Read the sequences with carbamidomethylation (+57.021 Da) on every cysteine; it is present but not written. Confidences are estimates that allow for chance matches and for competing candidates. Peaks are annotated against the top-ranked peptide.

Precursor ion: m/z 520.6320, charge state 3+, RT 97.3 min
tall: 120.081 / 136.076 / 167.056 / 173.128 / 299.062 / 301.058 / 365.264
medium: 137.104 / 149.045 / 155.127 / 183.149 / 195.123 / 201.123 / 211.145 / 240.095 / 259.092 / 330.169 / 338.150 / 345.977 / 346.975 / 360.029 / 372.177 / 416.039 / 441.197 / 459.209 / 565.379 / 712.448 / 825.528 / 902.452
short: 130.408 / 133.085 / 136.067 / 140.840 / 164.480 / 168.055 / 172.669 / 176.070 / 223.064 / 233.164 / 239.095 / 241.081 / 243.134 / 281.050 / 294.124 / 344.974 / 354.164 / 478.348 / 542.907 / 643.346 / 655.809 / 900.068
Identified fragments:
ion	m/z
y1+	155.127
y3+	365.264
y4+	478.348
y5+	565.379
y6+	712.448
y7+	825.528
b2+	201.123
b3+	330.169
b4+	459.209
b4-H2O+	441.197
a2+	173.128
int(LP-CO)	183.149
int(LP)	211.145
int(EE-H2O)	241.081
int(LE)	243.134
int(EE)	259.092
int(LEE-H2O)	354.164
int(LEE)	372.177
imm(F)	120.081
imm(Y)	136.076
Possible sequences:
- SLEEIYLFSLPIK[Label:13C(6)15N(2)] [99%]
Theoretical neutral mass: 1558.8738 Da | Share of listed intensity explained: 53% | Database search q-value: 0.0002 | Protein: Small ribosomal subunit protein uS5 (RPS2, P15880) | Position in protein: 77-89 | Organism: Homo sapiens | Observed mass: 1558.874 Da | Stretches of unproven order: S1-L2, I5-Y6, P11-I12

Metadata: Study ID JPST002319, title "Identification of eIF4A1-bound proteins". The sample derives from Homo sapiens. Sample details: strain: HEK293; material: cells; extract: streptavidin pulldown; silac mix: light naive cells vs heavy SBP-tagged eIF4A1-expressing cells. Proteolysis was carried out with trypsin. The instrument used was Q Exactive.